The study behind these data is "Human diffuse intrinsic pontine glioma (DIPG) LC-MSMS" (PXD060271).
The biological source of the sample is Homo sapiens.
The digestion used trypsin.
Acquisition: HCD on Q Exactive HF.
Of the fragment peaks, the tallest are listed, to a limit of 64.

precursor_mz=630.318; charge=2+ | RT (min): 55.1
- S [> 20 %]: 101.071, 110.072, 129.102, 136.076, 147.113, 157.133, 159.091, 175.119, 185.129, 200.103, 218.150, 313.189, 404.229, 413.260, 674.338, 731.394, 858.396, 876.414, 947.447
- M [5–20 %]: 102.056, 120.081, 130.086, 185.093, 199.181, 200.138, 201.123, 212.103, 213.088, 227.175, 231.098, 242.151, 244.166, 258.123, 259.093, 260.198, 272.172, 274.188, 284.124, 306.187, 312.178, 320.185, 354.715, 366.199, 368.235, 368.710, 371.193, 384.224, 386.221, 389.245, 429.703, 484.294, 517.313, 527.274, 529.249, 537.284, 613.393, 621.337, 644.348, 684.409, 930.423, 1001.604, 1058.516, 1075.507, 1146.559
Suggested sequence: LAQAW(ox)FNTHR
Match confidence: 0.90
Modifications: oxidation on W5
Molecular formula: C57H82N18O15
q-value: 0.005
Taxon: Homo sapiens
Observed mass: 1258.621 Da
Residues the ladder does not order: L1-A2, N7-T8
Peak identities: Q immonium (101.071), H immonium (110.072), F immonium (120.081), a2+ (157.133), W immonium (159.091), y1+ (175.119), b2+ (185.129), y2+ (312.178), b3+ (313.189), b4+ (384.224), y6-H2O++ (429.703), y4+ (527.274), y8-H2O++ (529.249), y5+ (674.338), y6-H2O+ (858.396), y6+ (876.414), y7-NH3+ (930.423), y7+ (947.447), y8+ (1075.507)